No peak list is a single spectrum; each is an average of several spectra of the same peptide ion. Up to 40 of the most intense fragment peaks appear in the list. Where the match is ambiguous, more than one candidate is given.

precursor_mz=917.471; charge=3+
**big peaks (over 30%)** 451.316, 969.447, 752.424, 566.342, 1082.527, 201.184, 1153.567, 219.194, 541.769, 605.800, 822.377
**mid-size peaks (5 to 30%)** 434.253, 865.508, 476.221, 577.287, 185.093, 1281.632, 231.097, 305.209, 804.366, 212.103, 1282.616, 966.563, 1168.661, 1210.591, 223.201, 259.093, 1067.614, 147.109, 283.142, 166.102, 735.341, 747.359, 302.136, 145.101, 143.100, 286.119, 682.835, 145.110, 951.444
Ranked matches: {"(itraq8)-EGDESFLAGATEATTTLWDK(itraq8)": "99%"}
Modified residues: an iTRAQ 8-plex tag on the N-terminus and an iTRAQ 8-plex tag on K20
Elemental formula: C107[13C]14H188N28[15N]2O42
Calculated monoisotopic mass: 2749.3908 Da
Bonds covered: 15 of 19
Protein: Formate acetyltransferase 1 (pflB, P09373)
Location: 38-57
Taxon: Escherichia coli
Residues the ladder does not order: G2-E4, T11-A13
Peak annotations:
int(TE) 231.097
int(ATE) 302.136
intact tag 305.209
b1 434.253
y1 451.316
y2 566.342
b4 735.341
y3 752.424
b5-H2O 804.366
b5 822.377
y4 865.508
b6-H2O 951.444
y5 966.563
b6 969.447
y6 1067.614
b7 1082.527
b8 1153.567
y7 1168.661
b9 1210.591
b10 1281.632
b10 13C 1282.616

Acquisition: Origin (species): Escherichia coli. Fragmentation type: HCD.